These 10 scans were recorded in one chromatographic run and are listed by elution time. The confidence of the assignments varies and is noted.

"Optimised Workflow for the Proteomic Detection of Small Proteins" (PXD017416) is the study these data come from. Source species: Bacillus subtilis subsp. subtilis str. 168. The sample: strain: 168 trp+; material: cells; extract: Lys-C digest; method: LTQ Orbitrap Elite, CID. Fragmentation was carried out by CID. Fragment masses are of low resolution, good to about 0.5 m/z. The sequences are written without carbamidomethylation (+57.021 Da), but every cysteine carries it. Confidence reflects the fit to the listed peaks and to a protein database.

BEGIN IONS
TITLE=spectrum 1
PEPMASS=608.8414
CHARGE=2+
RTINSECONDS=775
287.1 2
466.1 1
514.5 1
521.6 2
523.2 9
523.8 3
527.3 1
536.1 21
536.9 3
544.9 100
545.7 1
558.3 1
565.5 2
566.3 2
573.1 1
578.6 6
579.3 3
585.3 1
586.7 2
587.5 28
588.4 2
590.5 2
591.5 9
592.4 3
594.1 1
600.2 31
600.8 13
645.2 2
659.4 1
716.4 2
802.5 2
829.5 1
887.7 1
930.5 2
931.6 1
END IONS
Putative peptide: [Carbamyl]-SRTIASPSARK
Estimated confidence: 0.80
Measured neutral mass: 1215.668 Da
Annotated peaks: 287.1 [b2], 536.1 [b10^2], 600.2 [precursor-H2O^2], 930.5 [y9], 931.6 [y9 M+1]

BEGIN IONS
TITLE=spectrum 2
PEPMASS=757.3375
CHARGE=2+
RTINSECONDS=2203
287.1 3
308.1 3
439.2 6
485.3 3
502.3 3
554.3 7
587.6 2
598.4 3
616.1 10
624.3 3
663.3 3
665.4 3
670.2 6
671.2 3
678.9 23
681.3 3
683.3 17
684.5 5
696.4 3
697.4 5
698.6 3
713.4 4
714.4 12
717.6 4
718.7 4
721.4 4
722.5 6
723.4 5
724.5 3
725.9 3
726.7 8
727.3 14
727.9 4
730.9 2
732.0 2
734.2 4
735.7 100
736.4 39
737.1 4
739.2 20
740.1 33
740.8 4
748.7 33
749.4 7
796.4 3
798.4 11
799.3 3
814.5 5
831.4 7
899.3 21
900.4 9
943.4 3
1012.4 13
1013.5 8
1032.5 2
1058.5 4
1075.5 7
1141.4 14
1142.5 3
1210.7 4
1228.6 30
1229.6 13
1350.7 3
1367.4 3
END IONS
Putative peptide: [Carbamyl]-NKSELTDEDYEK
Estimated confidence: 0.85
Precursor mass error: +1.6 ppm | Taxon: Bacillus subtilis | Measured neutral mass: 1512.660 Da
Annotated peaks: 439.2 [y3], 485.3 [b4-NH3], 502.3 [b4], 554.3 [y4], 598.4 [b5-NH3], 678.9 [y11^2], 683.3 [y5], 748.7 [precursor-H2O^2], 798.4 [y6], 799.3 [y6 M+1], 831.4 [b7], 899.3 [y7], 900.4 [y7 M+1], 943.4 [b8-NH3], 1012.4 [y8], 1013.5 [y8 M+1], 1058.5 [b9-NH3], 1075.5 [b9], 1141.4 [y9], 1142.5 [y9 M+1], 1228.6 [y10], 1229.6 [y10 M+1], 1367.4 [b11]

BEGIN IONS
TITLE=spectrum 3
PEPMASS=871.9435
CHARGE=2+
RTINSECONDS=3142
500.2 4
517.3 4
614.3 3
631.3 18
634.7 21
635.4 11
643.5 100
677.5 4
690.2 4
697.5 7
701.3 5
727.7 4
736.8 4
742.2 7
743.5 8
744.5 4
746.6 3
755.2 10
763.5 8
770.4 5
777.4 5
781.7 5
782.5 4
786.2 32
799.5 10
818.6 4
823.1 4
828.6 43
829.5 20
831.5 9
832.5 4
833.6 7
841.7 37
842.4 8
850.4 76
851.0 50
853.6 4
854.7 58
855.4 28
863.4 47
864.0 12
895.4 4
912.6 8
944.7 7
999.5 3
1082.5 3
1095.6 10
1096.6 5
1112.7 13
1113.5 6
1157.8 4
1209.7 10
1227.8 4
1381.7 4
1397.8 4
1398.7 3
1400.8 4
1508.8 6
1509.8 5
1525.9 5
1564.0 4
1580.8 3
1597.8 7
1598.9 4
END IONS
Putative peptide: [Carbamyl]-EVADQGRISINGNQAK
Estimated confidence: 0.85
Precursor mass error: +1.0 ppm | Taxon: Bacillus subtilis | Measured neutral mass: 1741.872 Da
Annotated peaks: 517.3 [y5], 614.3 [y6-NH3], 631.3 [y6], 634.7 [y12-H2O^2], 643.5 [y12^2 or b6], 744.5 [y7], 763.5 [b14^2], 782.5 [b7-NH3], 786.2 [y15^2], 799.5 [b7], 831.5 [y8], 832.5 [y8 M+1], 863.4 [precursor-H2O^2], 895.4 [b8-NH3], 912.6 [b8], 944.7 [y9], 999.5 [b9], 1095.6 [b10-NH3], 1096.6 [b10-NH3 M+1], 1112.7 [b10], 1113.5 [b10 M+1], 1157.8 [y11], 1209.7 [b11-NH3], 1397.8 [b13], 1398.7 [b13 M+1], 1400.8 [y13], 1508.8 [b14-NH3], 1509.8 [b14-NH3 M+1], 1525.9 [b14]

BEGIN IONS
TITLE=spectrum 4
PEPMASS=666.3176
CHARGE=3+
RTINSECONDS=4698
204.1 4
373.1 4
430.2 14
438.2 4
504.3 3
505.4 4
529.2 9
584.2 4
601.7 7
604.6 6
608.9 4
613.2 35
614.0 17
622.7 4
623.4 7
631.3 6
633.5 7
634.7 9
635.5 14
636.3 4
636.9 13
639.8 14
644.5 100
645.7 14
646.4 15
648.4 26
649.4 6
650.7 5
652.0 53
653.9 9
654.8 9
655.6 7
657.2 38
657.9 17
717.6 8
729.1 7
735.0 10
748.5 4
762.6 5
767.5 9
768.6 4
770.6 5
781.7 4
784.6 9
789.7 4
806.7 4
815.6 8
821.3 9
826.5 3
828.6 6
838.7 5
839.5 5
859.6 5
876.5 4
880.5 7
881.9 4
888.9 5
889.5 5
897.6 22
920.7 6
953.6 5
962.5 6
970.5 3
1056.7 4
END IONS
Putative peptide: not identified
Measured neutral mass: 1995.931 Da

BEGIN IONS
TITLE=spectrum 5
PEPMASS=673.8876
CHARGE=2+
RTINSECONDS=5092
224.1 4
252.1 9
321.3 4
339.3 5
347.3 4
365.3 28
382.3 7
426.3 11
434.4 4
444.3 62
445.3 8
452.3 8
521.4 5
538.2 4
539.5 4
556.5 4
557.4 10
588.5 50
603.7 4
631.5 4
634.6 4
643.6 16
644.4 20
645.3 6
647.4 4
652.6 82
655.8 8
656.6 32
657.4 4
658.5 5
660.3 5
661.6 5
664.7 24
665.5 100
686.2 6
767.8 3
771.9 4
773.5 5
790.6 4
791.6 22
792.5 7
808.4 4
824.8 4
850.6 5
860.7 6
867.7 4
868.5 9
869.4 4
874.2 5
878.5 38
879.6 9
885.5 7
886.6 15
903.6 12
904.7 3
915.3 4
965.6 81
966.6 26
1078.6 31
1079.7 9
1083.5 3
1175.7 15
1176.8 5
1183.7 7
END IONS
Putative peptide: [Carbamyl]-KPISSFSIPTVK
Estimated confidence: 0.85
Also possible: K[Carbamyl]PISSFSIPTVK (0.05)
Precursor mass error: +0.1 ppm | Taxon: Bacillus subtilis | Measured neutral mass: 1345.761 Da
Annotated peaks (best match): 252.1 [b2-NH3], 347.3 [y3], 365.3 [b3-NH3], 382.3 [b3], 426.3 [y4-H2O], 444.3 [y4], 445.3 [y4 M+1], 452.3 [b4-NH3], 557.4 [y5], 588.5 [y11^2], 644.4 [y6], 645.3 [y6 M+1], 664.7 [precursor-H2O^2], 790.6 [b7], 791.6 [y7], 792.5 [y7 M+1], 878.5 [y8], 879.6 [y8 M+1], 885.5 [b8-H2O], 886.6 [b8-NH3], 903.6 [b8], 904.7 [b8 M+1], 965.6 [y9], 966.6 [y9 M+1], 1078.6 [y10], 1079.7 [y10 M+1], 1083.5 [b10-H2O], 1175.7 [y11], 1176.8 [y11 M+1], 1183.7 [b11-NH3]

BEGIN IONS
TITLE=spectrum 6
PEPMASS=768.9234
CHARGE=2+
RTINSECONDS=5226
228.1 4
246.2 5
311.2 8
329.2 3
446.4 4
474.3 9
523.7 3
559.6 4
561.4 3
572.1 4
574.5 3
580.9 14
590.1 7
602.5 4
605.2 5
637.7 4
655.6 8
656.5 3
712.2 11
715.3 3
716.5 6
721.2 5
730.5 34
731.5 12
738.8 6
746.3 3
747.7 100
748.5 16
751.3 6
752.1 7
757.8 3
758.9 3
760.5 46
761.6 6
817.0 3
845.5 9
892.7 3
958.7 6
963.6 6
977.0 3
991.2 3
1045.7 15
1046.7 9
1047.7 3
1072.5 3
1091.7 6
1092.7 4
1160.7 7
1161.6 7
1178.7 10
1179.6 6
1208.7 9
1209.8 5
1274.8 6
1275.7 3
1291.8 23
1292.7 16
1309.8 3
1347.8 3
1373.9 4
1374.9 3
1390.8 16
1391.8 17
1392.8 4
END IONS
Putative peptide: [Carbamyl]-ALTYSLDRQSIVK
Estimated confidence: 0.85
Precursor mass error: +1.0 ppm | Taxon: Bacillus subtilis | Measured neutral mass: 1535.832 Da
Annotated peaks: 228.1 [b2], 246.2 [y2], 311.2 [b3-H2O], 329.2 [b3], 446.4 [y4], 474.3 [b4-H2O], 561.4 [b5-H2O], 574.5 [y5], 580.9 [b10-H2O^2], 712.2 [y12^2], 730.5 [y6], 731.5 [y6 M+1], 845.5 [y7], 958.7 [y8], 963.6 [b8], 1045.7 [y9], 1046.7 [y9 M+1], 1091.7 [b9], 1092.7 [b9 M+1], 1160.7 [b10-H2O], 1178.7 [b10], 1179.6 [b10 M+1], 1208.7 [y10], 1209.8 [y10 M+1], 1274.8 [b11-NH3], 1275.7 [b11-NH3 M+1], 1291.8 [b11 or y11-H2O], 1309.8 [y11], 1373.9 [b12-NH3], 1374.9 [b12-NH3 M+1], 1390.8 [b12], 1391.8 [b12 M+1]

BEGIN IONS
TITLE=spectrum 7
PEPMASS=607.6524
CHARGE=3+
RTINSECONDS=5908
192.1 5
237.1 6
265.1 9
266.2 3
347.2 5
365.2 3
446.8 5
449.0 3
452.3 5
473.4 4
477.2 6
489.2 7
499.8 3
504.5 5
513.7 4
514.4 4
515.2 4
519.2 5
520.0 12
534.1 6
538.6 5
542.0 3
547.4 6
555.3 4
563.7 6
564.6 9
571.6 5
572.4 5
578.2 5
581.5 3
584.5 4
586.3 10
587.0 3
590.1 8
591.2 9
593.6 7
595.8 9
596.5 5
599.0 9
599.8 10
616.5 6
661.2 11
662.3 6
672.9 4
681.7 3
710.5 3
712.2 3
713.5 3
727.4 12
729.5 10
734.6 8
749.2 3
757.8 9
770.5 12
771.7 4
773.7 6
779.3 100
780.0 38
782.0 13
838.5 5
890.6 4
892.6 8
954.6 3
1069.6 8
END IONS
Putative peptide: YTPSGGLAELK[Carbamyl]NSIAEK
Estimated confidence: 0.75
Measured neutral mass: 1819.935 Da
Annotated peaks: 237.1 [a2], 265.1 [b2], 347.2 [y3], 449.0 [b4], 473.4 [y8^2], 520.0 [y15^3], 564.6 [y10-H2O^2 or y10-NH3^2], 661.2 [y6], 779.3 [y15^2]

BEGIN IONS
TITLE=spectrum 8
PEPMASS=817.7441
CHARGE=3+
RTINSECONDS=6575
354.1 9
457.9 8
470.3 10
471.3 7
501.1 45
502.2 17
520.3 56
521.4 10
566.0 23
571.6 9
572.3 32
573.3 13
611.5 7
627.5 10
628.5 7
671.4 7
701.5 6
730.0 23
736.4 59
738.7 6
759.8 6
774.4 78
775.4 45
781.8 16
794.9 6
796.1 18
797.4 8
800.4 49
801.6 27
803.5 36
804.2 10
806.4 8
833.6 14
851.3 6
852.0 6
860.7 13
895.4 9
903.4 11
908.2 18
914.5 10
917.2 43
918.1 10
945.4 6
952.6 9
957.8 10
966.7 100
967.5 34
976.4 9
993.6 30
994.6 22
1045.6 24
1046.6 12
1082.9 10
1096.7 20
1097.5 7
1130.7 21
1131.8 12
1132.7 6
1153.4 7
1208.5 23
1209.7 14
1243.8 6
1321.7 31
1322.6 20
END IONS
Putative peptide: [Carbamyl]-SDIGRENVMYIHCTLVPYIK
Estimated confidence: 0.85
Precursor mass error: +0.7 ppm | Taxon: Bacillus subtilis | Measured neutral mass: 2450.210 Da
Annotated peaks: 457.9 [b8^2], 520.3 [y4], 521.4 [y4 M+1], 566.0 [y9^2], 572.3 [b5], 573.3 [b5 M+1], 627.5 [y15^3], 701.5 [b6], 730.0 [b12^2], 736.4 [y18^3], 774.4 [y19^3], 797.4 [b7-H2O], 833.6 [y7], 851.3 [b14-H2O^2], 860.7 [b14^2], 908.2 [b15-H2O^2], 914.5 [b8], 917.2 [b15^2], 957.8 [b16-H2O^2], 966.7 [b16^2], 993.6 [y8], 994.6 [y8 M+1], 1045.6 [b9], 1046.6 [b9 M+1], 1096.7 [b18^2], 1130.7 [y9], 1131.8 [y9 M+1], 1153.4 [b19^2], 1208.5 [b10], 1209.7 [b10 M+1], 1243.8 [y10], 1321.7 [b11], 1322.6 [b11 M+1]

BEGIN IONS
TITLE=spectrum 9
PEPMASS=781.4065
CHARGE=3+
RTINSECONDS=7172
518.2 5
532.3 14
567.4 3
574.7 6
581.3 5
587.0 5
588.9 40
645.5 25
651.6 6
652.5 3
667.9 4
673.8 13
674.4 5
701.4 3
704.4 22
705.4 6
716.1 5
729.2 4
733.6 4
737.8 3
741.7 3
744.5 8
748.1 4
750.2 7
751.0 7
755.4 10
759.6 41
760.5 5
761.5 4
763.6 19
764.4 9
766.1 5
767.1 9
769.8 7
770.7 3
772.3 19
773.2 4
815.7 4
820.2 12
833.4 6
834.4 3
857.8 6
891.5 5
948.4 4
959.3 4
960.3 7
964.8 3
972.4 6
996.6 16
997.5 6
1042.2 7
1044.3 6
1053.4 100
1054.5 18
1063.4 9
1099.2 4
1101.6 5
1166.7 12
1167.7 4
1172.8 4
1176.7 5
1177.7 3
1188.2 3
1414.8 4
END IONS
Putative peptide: [Carbamyl]-GHPIGRDTWLLGYEPAFELK
Estimated confidence: 0.25
Measured neutral mass: 2341.198 Da
Annotated peaks: 532.3 [b9^2], 588.9 [b10^2], 645.5 [b11^2], 673.8 [b12^2], 704.4 [y6], 705.4 [y6 M+1], 733.6 [y12^2], 755.4 [b13^2], 820.2 [b14^2], 833.4 [y7], 834.4 [y7 M+1], 996.6 [y8], 997.5 [y8 M+1], 1042.2 [b18^2], 1053.4 [y9 or y18^2], 1063.4 [b9], 1166.7 [y10], 1167.7 [y10 M+1], 1176.7 [b10], 1177.7 [b10 M+1]

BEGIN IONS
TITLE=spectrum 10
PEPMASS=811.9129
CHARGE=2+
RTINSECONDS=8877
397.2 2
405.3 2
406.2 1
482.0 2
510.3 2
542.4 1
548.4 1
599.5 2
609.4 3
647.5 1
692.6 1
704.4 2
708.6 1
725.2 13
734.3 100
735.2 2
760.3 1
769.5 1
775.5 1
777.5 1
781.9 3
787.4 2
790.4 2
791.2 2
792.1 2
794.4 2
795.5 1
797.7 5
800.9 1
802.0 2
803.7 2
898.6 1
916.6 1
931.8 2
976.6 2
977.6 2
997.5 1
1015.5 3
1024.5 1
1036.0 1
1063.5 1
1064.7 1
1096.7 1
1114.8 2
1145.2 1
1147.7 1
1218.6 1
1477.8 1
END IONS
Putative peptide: [Carbamyl]-IPFFVGGSADLAGSNK
Estimated confidence: 0.40
Measured neutral mass: 1621.811 Da
Annotated peaks: 405.3 [y4], 725.2 [y15-H2O^2], 734.3 [y15^2], 976.6 [y11], 977.6 [y11 M+1]